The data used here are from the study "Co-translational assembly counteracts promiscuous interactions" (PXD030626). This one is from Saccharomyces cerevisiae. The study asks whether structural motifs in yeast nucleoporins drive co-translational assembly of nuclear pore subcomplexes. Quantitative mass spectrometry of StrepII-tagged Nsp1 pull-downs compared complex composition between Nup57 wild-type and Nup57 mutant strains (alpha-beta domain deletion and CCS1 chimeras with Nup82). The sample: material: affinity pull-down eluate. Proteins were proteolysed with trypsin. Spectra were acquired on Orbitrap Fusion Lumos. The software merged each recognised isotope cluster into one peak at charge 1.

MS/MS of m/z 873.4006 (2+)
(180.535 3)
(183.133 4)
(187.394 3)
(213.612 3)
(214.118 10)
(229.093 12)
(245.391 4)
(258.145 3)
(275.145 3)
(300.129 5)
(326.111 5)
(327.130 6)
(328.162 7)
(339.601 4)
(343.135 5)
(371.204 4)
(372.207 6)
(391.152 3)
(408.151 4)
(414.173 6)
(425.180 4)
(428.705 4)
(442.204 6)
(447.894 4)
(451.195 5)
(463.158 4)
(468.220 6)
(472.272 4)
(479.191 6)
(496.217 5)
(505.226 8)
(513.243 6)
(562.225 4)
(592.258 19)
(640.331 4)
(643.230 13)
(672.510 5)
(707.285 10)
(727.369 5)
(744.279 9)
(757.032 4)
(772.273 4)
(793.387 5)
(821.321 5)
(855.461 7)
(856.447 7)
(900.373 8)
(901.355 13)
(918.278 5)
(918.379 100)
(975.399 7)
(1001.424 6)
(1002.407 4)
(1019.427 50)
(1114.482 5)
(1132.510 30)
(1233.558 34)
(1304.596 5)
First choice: VNNNATLTPNDSNDEK (confidence 99%)
Modifications: none; Molecular formula: C69H112N22O31; Calculated monoisotopic mass: 1744.7864 Da; Precursor error: +0.2 ppm; Precursor neutral mass: 1744.787 Da
Fragment annotation:
- b2, 214.118
- int NN, 229.093
- y2-H2O, 258.145
- int NNA, 300.129
- int PND, 327.130
- b3, 328.162
- int NNN, 343.135
- int NNNA, 414.173
- b4-NH3, 425.180
- b4, 442.204
- b5-NH3, 496.217
- y4, 505.226
- b5, 513.243
- y5, 592.258
- int PNDSND, 643.230
- y6, 707.285
- b7, 727.369
- y7, 821.321
- y8-H2O, 900.373
- y8-NH3, 901.355
- y8, 918.379
- y9-H2O, 1001.424
- y9-NH3, 1002.407
- y9, 1019.427
- y10, 1132.510
- y11, 1233.558
- y12, 1304.596